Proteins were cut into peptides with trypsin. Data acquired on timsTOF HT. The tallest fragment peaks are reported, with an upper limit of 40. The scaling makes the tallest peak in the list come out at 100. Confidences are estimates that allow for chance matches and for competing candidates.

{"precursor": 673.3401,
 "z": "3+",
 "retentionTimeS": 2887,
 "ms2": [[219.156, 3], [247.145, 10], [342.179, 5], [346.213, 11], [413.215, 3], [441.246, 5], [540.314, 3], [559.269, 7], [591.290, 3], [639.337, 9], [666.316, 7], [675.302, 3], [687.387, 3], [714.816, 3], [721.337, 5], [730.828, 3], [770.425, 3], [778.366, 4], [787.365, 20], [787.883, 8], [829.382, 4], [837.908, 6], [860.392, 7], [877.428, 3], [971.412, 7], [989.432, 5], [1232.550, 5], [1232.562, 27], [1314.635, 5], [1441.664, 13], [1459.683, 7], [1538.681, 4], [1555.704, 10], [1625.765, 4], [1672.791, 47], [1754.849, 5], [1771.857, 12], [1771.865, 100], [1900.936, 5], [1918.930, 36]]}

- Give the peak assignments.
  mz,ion
247.145,b2
342.179,int VNQ
346.213,b3
413.215,y3
441.246,int VVNQ
559.269,y9++
591.290,y15+++
666.316,y11++
675.302,y5
687.387,b6
721.337,y12-H2O++
778.366,y13-H2O++
787.365,y13++
860.392,y7
877.428,y15-H2O++
971.412,y8-H2O
989.432,y8
1232.550,y10
1441.664,y12-H2O
1459.683,y12
1555.704,y13-H2O
1672.791,y14
1754.849,y15-NH3
1771.865,y15
1900.936,y16-H2O
1918.930,y16

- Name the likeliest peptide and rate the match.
  1) VFVVNQVN(deam)KEGQFDEHK (very strong)